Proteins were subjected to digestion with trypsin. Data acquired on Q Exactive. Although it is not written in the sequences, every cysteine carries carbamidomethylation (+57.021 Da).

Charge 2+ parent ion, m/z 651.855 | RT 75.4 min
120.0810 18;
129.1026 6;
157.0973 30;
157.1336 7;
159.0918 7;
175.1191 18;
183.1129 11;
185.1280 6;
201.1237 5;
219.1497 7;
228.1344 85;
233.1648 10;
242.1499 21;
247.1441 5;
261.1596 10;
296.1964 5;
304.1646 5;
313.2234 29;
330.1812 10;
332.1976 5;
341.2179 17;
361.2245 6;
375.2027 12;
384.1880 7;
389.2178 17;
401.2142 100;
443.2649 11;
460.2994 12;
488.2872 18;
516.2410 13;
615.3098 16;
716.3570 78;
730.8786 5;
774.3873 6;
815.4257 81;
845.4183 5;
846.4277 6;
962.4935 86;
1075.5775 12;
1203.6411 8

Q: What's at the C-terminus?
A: Arginine [R].

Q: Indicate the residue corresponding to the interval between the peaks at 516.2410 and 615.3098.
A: Delta = 99.0688; match: valine (V) (residue mass 99.0684).

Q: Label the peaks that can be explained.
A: 175.1191 y1, 304.1646 y2, 401.2142 y3, 516.2410 y4, 615.3098 y5, 716.3570 y6, 815.4257 y7, 962.4935 y8, 1075.5775 y9, 1203.6411 y11, 157.0973 b2, 228.1344 b3, 341.2179 b4, 488.2872 b5, 384.1880 y3-NH3, 129.1026 a2, 313.2234 a4, 157.1336 int. AL-CO, 183.1129 int. VT-H2O, 185.1280 int. AL, 201.1237 int. VT, 219.1497 int. FV-CO, 233.1648 int. LF-CO, 242.1499 int. GAL, 247.1441 int. FV, 261.1596 int. LF, 332.1976 int. ALF, 389.2178 int. GALF, 120.0810 imm F

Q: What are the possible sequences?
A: {"VGALFVTVDPER": "near certain, 99%"}

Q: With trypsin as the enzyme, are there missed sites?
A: The peptide contains none.